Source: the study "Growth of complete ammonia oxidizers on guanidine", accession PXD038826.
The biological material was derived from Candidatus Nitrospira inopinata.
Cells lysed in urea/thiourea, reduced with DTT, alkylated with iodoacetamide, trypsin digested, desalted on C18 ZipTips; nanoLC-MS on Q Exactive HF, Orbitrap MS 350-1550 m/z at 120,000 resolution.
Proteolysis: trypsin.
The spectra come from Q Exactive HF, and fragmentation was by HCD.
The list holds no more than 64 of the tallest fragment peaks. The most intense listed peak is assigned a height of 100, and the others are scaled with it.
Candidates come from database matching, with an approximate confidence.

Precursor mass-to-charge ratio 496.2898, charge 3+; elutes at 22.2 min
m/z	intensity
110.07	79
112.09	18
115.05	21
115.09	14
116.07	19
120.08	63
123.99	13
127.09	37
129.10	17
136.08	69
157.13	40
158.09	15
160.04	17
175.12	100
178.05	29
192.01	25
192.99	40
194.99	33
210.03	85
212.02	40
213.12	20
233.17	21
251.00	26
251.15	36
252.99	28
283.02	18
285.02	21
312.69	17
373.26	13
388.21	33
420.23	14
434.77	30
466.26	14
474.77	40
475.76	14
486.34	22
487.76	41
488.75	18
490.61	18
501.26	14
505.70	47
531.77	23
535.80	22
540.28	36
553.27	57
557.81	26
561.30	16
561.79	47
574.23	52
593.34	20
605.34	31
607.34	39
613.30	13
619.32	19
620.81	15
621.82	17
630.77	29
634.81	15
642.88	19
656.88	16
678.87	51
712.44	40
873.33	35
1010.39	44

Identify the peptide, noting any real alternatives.
LFRSDRPELVVR (confidence 0.99)

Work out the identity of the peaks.
175.12 y1; 120.08 Imm-F; 678.87 y11-17^2+; 712.44 y6; 607.34 b10^2+; 388.21 b6^2+; 605.34 y10-17^2+; 434.77 y7^2+; 557.81 b9^2+; 535.80 y9^2+; 486.34 y4; 233.17 a2; 619.32 b5; 490.61 prec-17^3+; 112.09 Imm-R-17; 656.88 b11^2+; 158.09 y1-17; 501.26 b8^2+; 373.26 y3

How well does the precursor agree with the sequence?
Using the theoretical m/z of 496.2878, one obtains an error of +4.0 ppm.

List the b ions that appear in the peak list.
b5, b6, b8, b9, b10 and b11.